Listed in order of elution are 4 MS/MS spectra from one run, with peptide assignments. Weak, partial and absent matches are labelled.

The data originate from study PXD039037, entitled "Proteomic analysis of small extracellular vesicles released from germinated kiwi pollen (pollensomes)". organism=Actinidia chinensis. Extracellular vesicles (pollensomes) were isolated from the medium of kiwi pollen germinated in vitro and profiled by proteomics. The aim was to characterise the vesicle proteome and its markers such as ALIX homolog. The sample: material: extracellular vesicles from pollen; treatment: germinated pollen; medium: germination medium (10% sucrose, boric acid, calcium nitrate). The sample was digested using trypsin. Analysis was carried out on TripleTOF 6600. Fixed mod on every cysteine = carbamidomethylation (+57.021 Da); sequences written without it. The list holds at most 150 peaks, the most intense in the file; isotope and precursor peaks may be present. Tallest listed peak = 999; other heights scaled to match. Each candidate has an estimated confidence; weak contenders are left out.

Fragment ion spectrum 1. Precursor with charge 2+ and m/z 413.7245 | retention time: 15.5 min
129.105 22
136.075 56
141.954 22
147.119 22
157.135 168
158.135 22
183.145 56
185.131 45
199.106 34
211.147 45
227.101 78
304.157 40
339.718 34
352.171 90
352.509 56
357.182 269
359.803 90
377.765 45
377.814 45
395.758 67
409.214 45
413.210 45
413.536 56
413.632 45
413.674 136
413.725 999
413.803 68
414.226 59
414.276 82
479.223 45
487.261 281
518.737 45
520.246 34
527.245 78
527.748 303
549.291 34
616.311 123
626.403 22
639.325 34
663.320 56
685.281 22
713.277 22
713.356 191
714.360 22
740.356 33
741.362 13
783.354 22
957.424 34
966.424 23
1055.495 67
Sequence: IPEPTNR (prob. 0.40)
Annotated peaks: y4 at 487.261, y5 at 616.311, y6 at 713.356, y6²⁺ at 357.182, b2 at 211.147, p²⁺ at 413.725, p²⁺ 13C at 414.226, y6 13C at 714.360

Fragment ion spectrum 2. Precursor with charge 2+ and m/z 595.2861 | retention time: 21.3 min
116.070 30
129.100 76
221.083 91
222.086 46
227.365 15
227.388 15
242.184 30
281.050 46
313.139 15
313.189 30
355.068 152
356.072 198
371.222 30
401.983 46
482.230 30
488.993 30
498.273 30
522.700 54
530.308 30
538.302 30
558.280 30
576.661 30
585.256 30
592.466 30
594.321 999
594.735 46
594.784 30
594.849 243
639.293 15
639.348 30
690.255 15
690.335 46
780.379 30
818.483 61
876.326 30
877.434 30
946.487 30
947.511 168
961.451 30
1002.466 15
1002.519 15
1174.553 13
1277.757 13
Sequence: unknown

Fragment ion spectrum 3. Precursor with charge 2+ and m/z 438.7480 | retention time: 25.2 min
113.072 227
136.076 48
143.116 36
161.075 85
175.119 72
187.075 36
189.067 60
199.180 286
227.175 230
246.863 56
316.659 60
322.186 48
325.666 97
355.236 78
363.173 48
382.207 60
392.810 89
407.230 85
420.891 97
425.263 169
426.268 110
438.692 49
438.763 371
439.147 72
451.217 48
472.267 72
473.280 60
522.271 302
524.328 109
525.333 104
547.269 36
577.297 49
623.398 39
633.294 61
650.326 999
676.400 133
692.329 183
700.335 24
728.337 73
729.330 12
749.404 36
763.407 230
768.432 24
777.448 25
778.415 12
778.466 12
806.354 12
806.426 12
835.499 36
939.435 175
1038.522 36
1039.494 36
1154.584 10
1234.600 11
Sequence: ILQAEFR (prob. 0.80)
Annotated peaks: y1 at 175.119, y2 at 322.186, y4 at 522.271, y5 at 650.326, y5²⁺ at 325.666, y6 at 763.407, y6²⁺ at 382.207, b2 at 227.175, b3 at 355.236, y5-NH3 at 633.294, y5-H2O²⁺ at 316.659, a2 at 199.180

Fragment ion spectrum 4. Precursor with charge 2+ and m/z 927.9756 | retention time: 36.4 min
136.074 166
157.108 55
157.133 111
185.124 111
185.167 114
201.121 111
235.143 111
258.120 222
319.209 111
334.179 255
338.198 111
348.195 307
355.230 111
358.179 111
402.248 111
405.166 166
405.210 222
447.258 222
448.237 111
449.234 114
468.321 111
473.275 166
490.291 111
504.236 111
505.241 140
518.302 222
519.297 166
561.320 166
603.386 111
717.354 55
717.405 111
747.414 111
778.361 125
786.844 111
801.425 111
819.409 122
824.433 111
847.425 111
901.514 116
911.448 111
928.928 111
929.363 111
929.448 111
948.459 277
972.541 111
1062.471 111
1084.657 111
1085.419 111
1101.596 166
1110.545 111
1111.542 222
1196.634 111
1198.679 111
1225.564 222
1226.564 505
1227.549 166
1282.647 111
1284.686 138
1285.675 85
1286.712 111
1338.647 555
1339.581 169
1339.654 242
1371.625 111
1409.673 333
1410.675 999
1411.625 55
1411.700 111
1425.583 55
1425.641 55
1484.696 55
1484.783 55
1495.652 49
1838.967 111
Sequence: no reliable match